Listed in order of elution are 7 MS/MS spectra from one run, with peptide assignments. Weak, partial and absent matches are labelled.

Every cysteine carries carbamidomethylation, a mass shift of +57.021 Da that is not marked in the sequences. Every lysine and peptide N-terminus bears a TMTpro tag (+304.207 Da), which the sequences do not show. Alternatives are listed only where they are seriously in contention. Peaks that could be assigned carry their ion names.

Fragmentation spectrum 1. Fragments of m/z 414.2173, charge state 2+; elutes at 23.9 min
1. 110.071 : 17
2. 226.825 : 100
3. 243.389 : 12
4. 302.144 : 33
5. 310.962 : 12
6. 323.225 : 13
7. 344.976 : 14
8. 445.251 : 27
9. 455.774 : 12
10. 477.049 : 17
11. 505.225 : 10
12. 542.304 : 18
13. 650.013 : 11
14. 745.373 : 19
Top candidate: unknown

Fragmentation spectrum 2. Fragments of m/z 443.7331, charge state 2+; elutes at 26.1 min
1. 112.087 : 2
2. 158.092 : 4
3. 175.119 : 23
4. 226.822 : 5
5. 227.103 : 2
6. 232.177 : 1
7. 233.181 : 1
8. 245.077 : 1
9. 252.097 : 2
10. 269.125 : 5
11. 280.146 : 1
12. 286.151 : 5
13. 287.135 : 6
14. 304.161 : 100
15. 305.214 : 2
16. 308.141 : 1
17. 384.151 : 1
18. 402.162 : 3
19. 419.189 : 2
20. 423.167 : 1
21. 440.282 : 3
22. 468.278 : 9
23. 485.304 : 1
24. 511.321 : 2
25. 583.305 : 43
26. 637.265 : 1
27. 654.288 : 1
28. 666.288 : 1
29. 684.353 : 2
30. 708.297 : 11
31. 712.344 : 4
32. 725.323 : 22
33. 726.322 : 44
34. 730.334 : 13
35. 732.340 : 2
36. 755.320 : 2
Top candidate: no confident match

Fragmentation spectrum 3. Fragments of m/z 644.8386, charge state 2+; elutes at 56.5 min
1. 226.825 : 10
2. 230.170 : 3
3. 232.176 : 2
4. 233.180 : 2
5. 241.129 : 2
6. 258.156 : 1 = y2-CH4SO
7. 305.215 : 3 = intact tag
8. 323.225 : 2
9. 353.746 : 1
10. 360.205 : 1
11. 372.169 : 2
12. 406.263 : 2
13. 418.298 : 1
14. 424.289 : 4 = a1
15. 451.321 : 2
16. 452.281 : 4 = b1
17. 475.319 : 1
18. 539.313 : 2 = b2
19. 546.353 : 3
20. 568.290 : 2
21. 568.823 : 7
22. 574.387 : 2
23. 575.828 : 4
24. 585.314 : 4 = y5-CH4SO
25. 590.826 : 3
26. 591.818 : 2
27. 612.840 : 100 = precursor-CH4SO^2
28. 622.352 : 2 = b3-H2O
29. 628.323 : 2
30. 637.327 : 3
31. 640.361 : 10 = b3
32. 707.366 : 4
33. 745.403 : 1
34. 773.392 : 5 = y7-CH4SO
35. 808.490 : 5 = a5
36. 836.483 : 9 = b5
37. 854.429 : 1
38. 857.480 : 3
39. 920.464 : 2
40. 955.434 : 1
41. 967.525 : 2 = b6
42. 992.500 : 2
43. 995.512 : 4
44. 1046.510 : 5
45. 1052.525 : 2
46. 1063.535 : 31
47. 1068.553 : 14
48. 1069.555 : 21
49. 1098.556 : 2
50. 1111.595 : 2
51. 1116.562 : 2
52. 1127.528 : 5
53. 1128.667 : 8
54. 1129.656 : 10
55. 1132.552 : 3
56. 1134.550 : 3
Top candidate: FSTPVMM(ox)R
Confidence in the match: 0.85
Other contenders: FSTPVM(ox)MR - 0.05
The peaks do not settle the modification site.
Mods: oxidation on M7 | Backbone bonds with an ion: 5 of 7

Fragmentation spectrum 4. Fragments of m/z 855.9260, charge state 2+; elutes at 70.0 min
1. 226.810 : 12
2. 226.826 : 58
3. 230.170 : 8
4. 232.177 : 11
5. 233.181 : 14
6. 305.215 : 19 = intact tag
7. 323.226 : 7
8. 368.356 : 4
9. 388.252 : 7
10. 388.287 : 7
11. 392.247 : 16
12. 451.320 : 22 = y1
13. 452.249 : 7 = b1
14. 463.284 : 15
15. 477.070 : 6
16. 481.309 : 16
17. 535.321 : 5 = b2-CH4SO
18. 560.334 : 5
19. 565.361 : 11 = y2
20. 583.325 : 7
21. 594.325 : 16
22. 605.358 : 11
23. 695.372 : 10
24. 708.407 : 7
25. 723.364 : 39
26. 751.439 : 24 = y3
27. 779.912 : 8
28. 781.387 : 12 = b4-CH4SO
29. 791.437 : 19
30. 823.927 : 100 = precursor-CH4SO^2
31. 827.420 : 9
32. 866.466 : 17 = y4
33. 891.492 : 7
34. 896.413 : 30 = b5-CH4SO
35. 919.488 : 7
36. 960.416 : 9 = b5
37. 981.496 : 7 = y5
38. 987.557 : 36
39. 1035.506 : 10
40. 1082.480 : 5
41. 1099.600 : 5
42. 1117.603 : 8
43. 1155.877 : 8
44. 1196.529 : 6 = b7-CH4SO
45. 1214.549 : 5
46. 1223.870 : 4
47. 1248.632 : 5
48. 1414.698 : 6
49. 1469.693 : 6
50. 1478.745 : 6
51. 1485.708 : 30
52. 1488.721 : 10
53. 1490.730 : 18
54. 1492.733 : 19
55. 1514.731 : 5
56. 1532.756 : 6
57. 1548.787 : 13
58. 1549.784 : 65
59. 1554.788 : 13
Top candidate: M(ox)FMDDWNK
Confidence in the match: 0.55
Other contenders: MFM(ox)DDWNK - 0.35
The peaks do not settle the modification site.

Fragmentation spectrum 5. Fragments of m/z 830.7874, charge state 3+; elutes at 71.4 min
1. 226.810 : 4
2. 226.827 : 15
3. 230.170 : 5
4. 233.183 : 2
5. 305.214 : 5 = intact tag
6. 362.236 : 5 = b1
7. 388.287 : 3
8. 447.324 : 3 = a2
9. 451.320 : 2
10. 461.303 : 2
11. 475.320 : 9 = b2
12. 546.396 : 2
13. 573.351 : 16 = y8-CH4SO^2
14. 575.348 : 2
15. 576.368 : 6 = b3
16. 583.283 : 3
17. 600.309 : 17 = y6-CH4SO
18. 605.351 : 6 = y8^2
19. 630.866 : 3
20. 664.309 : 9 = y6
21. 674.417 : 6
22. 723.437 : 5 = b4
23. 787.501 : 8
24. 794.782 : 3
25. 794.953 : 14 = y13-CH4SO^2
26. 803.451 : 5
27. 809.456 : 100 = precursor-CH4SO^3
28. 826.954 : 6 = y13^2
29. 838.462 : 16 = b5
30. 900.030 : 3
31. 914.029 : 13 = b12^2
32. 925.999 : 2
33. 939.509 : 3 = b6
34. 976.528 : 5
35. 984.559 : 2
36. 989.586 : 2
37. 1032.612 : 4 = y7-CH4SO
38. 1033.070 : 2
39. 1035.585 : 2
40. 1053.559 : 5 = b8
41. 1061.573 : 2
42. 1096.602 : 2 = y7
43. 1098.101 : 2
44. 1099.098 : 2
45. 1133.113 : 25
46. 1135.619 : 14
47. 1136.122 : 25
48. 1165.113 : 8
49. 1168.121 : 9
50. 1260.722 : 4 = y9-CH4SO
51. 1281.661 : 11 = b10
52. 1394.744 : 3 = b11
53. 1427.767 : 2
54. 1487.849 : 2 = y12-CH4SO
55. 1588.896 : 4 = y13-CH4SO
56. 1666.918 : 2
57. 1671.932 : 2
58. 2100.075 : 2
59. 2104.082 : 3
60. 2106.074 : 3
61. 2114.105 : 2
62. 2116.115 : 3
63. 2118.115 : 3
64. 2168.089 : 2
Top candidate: GITFDTGGLDIKPSSAM(ox)R
Confidence in the match: 0.99
Mods: oxidation on M17 | Backbone bonds with an ion: 10 of 17

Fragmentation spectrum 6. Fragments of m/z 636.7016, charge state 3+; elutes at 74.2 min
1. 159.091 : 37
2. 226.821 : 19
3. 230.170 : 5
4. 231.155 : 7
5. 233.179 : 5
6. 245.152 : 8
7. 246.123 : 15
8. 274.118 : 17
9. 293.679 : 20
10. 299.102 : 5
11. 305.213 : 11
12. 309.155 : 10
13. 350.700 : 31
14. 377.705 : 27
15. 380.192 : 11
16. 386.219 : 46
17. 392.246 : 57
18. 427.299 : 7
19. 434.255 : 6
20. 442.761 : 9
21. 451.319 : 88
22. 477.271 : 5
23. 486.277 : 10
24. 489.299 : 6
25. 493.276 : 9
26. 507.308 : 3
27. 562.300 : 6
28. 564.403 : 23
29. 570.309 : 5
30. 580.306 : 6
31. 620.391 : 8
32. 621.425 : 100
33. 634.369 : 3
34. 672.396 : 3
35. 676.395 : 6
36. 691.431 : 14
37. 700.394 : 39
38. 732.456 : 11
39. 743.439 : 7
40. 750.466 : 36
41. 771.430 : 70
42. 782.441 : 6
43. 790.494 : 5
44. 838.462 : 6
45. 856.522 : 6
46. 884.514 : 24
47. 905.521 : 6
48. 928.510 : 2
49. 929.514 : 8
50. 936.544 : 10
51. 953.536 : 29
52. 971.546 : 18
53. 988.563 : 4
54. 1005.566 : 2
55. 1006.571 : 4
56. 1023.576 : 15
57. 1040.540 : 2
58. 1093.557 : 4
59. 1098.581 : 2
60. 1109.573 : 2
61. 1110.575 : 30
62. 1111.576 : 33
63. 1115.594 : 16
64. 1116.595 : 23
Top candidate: no peptide assigned
A peptide near this m/z would explain some peaks: SPPNAISWEGLK (3+), giving y1 451.319, b2 489.299, y2 564.403, y3 621.425, b4 700.394, y4 750.466, b5 771.430, b6 884.514, y5 936.544, b7 971.546, y6 1023.576

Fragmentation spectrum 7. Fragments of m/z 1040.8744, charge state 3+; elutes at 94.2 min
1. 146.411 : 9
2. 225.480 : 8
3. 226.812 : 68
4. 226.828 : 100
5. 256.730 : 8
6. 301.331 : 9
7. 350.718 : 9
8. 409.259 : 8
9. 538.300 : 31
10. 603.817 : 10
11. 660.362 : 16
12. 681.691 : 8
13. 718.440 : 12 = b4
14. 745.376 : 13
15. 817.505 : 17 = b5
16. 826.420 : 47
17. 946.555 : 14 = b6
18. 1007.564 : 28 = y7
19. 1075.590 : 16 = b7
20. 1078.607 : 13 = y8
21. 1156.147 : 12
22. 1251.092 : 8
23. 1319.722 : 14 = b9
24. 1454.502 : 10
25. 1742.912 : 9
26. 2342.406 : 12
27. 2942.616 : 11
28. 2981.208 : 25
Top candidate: VNTVVEEMLM(ox)NAIYDAPVDSTGK
Confidence in the match: 0.90
Mods: oxidation on M10 | Backbone bonds with an ion: 7 of 22

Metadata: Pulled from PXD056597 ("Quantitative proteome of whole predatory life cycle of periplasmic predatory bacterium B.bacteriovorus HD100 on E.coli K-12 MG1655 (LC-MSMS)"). The biological material was derived from Bdellovibrio bacteriovorus HD100. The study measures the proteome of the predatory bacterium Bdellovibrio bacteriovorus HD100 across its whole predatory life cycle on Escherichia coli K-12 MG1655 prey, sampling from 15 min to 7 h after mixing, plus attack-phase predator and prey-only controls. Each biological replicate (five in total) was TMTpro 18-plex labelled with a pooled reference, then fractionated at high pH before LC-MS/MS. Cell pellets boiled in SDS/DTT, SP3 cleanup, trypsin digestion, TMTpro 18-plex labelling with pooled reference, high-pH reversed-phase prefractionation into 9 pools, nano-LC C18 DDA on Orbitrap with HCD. Experimental condition: strain: HD100 and K-12 MG1655; material: cell pellet; genotype: wild type; medium: Ca/HEPES buffer. Protease for the digest: trypsin. The instrument used was Orbitrap Fusion Lumos.